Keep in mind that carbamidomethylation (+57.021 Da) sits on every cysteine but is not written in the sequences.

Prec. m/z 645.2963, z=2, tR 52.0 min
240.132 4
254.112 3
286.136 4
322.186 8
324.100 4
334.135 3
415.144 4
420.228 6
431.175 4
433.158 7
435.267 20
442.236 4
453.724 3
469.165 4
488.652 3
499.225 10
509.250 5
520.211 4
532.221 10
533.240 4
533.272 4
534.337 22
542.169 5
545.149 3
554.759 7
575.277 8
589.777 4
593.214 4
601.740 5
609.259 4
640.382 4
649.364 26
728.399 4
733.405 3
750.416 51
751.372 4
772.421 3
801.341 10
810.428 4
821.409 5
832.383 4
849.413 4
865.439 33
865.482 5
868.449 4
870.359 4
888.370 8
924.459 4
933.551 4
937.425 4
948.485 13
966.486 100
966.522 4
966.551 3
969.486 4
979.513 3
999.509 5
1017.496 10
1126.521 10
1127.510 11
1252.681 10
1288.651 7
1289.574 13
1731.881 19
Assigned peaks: 322.186 -> y2 | 324.100 -> b2 | 431.175 -> internal-DTDV | 433.158 -> internal-TDTD | 435.267 -> y3 | 534.337 -> y4 | 554.759 -> y9-H2O++ | 649.364 -> y5 | 750.416 -> y6 | 865.439 -> y7 | 966.486 -> y8 | 1126.521 -> y9 | 1289.574 -> precursor
Best candidate: YCTDTDVLFR
ID confidence: 99%
Molecular formula: C56H84N14O19S | Monoisotopic mass: 1288.5758 Da | Error: +1.8 ppm | Share of listed intensity explained: 53% | Backbone bonds with an ion: 8 of 9 | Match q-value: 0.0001 | Neutral mass: 1288.578 Da

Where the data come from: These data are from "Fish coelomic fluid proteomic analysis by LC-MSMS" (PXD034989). Peptides were produced with trypsin as the protease. The measurements were made on timsTOF Pro.